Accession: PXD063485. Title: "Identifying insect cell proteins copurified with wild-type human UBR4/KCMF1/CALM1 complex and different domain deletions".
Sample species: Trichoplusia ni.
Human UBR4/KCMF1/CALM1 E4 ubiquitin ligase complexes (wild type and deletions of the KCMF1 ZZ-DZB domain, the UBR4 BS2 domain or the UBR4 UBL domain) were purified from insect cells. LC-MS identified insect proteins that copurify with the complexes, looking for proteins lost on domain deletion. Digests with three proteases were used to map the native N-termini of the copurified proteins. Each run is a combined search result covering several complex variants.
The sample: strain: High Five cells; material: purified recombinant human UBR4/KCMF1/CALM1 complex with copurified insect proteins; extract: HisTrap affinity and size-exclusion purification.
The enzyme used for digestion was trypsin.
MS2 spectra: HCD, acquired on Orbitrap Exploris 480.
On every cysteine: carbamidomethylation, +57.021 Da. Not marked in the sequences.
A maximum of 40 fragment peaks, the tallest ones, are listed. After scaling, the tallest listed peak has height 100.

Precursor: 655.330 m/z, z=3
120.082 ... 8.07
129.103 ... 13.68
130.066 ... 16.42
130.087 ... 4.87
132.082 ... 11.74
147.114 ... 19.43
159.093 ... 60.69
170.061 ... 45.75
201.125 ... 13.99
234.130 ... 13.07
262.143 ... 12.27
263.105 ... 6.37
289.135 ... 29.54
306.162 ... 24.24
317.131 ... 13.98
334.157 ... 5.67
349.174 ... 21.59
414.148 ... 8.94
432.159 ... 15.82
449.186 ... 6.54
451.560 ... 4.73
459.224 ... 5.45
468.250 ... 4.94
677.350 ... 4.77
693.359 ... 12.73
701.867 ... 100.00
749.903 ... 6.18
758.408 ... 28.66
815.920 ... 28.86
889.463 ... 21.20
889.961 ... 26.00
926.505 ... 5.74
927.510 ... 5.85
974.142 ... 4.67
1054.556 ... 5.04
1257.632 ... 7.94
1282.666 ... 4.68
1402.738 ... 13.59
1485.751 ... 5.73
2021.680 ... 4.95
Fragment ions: {"imm. F": 120.082, "y1-H2O": 129.103, "y1-NH3": 130.087, "y1": 147.114, "imm. W": 159.093, "int. SL": 201.125, "y2": 262.143, "int. FD": 263.105, "a2": 306.162, "b2": 334.157, "y3": 349.174, "b3": 449.186, "y4-H2O": 459.224, "y6": 677.350, "y12-NH3++": 693.359, "y12++": 701.867, "y13-NH3++": 749.903, "y13++": 758.408, "y14++": 815.920, "y15++": 889.463, "y15++ iso1": 889.961, "y12": 1402.738}
Top candidate: WFDIPLTREESLQSDK
P(correct): 99%
Could also be: -
Modifications: none; Elemental formula: C88H134N22O29; Matched intensity: 68%; Bond coverage: 8 of 15; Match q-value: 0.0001; Source protein: Protein purity of essence (LOC113494523, A0A7E5VK81); Position in protein: 2465-2480; Taxon: Trichoplusia ni; Residues whose order the peaks leave open: P5-E10, S11-Q13